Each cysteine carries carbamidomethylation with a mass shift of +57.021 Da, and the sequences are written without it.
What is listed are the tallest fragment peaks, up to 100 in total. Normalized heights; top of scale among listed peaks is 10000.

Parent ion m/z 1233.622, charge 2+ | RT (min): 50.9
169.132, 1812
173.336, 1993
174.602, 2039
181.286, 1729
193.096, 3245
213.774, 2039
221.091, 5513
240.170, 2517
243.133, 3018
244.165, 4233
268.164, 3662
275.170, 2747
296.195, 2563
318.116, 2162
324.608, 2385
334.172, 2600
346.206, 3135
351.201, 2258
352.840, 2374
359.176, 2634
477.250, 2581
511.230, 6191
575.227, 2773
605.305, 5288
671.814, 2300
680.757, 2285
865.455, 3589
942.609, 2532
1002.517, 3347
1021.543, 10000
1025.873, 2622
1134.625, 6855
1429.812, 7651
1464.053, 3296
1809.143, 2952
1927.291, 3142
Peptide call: GYIEPGICM(+15.99)PVVIGVLFGAMAGAK
Certainty: strong, 90%
PTMs: oxidation on M9 | Species: Flavobacterium johnsoniae | Neutral mass: 2465.229 Da | Residues whose order the peaks leave open: G1-Y2, P5-M9, P10-V12, G14-V15, L16-F17, G18-A19, G22-K24
Peak labels:
1021.543,y11
1429.812,y15
1134.625,y12
221.091,b2
605.305,y7
268.164,int. PGI
865.455,y9
1002.517,y20 2+
193.096,a2
346.206,y4
243.133,int. IE
575.227,int. PGICM(+15.99)
275.170,y3
334.172,b3
477.250,y5
296.195,int. PVV

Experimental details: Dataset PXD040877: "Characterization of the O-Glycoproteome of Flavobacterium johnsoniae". The sample was taken from Flavobacterium johnsoniae UW101. Digested with trypsin. Note that the instrument was Orbitrap Fusion Lumos.